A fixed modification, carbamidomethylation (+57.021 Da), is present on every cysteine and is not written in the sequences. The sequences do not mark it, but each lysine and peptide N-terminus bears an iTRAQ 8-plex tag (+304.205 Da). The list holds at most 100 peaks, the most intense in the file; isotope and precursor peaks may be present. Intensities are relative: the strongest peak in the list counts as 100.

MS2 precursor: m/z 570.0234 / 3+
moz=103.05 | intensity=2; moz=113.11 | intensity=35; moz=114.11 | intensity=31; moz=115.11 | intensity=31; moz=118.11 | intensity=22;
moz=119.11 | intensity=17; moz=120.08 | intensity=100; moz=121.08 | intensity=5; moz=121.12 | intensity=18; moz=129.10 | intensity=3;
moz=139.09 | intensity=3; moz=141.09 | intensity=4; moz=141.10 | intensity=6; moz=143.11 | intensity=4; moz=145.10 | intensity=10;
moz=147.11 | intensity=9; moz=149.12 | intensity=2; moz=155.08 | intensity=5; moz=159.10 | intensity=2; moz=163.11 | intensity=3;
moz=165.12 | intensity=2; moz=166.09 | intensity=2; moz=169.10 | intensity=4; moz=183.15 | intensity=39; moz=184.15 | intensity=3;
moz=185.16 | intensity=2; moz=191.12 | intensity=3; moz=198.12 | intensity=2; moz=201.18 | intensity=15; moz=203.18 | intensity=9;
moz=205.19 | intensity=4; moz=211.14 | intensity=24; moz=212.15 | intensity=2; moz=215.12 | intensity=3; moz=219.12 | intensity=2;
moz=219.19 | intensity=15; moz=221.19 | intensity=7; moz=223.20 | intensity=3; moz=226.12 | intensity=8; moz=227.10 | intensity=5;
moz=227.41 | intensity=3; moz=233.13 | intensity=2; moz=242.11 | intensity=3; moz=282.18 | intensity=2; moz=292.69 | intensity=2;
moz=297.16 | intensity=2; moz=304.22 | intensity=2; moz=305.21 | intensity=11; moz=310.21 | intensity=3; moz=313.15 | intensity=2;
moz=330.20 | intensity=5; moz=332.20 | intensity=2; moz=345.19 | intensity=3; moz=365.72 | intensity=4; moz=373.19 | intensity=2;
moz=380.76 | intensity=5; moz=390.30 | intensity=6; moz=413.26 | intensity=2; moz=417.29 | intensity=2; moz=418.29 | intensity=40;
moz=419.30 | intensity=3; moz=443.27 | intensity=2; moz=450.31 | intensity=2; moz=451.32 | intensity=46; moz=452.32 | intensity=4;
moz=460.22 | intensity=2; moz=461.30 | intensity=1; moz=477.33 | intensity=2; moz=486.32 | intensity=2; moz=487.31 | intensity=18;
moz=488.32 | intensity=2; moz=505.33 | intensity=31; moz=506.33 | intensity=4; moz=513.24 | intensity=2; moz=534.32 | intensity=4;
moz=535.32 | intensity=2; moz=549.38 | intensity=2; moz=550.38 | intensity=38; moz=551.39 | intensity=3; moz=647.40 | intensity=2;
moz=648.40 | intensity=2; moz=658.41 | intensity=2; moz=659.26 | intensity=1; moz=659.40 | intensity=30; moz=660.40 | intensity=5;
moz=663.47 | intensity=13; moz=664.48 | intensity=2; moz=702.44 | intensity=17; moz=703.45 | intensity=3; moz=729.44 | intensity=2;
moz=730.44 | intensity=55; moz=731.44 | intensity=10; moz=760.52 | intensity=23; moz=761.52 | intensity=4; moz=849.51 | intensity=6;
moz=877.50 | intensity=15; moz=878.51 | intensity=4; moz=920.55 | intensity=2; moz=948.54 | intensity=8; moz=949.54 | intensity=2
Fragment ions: y1+ (451.32); y2+ (550.38); y3+ (663.47); y4+ (760.52); y4++ (380.76); b1+ (418.29); b2+ (505.33); b4+ (659.40); b5+ (730.44); b6+ (877.50); b7+ (948.54); b2-H2O+ (487.31); a1+ (390.30); a2+ (477.33); a5+ (702.44); a6+ (849.51); AP-CO internal (141.10); PG internal (155.08); AP internal (169.10); PL-CO internal (183.15); PL internal (211.14); PGA internal (226.12); SPG internal (242.11); APL internal (282.18); PGAF internal (373.19); whole tag (305.21); tag reporter (113.11); tag reporter (114.11); tag reporter (115.11); tag reporter (118.11); tag reporter (119.11); tag reporter (121.12); PL-CO internal iso1 (184.15); PL internal iso1 (212.15); b1+ iso1 (419.30); y1+ iso1 (452.32); b2-H2O+ iso1 (488.32); b2+ iso1 (506.33); y2+ iso1 (551.39); b4+ iso1 (660.40); y3+ iso1 (664.48); a5+ iso1 (703.45); b5+ iso1 (731.44); y4+ iso1 (761.52); b6+ iso1 (878.51); b7+ iso1 (949.54)
Peptide call: ISPGAFAPLVK
Confidence in the match: 0.99
Formula: C67[13C]14H134N18[15N]2O19
Theoretical neutral mass: 1707.0545 Da
Precursor mass error: -3.6 ppm
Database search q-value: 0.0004
Measured neutral mass: 1707.048 Da
Residues the ladder does not order: P3-G4

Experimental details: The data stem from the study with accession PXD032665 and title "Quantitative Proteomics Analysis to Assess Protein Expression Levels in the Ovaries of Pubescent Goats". Sample species: Capra hircus. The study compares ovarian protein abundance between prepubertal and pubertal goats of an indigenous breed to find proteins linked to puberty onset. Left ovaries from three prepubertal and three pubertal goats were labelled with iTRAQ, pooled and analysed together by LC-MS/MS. Sample details: strain: Anhui white goat; material: ovary; itraq mix: prepubertal and pubertal ovaries. Digestion enzyme: trypsin. Run on Q Exactive HF.